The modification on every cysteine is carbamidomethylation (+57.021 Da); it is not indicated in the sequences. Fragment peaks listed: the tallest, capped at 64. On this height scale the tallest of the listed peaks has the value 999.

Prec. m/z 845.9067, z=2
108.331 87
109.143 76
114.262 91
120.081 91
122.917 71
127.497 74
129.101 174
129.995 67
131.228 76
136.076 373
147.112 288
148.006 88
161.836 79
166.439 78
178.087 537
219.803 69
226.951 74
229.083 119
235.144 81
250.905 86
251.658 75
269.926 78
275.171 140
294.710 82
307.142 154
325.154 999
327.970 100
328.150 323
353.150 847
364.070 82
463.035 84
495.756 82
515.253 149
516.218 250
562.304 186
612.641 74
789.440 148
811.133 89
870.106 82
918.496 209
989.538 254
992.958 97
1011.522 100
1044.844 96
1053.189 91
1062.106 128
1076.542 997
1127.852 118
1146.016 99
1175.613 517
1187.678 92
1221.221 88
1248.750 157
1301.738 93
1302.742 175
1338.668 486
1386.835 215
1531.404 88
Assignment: [+42.0106]-YFYVSAEQVVQGMK, probability 90%
Chemical formula: C78H115N17O23S
Monoisotopic mass: 1689.8072 Da
Precursor mass error: -5.0 ppm
Bond coverage: 6 of 13
Measured neutral mass: 1689.799 Da
Peaks accounted for:
147.112: y1
562.304: y5
789.440: y7
1076.542: y10
1175.613: y11
1338.668: y12
353.150: b2
516.218: b3
129.101: y1-H2O
178.087: a1
325.154: a2
120.081: Imm-F
136.076: Imm-Y

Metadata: The specimen is from Homo sapiens. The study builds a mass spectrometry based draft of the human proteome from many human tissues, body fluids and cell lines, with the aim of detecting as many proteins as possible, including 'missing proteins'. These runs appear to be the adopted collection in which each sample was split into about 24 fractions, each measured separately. The peptides come from proteins digested with trypsin. Fragmentation technique: HCD.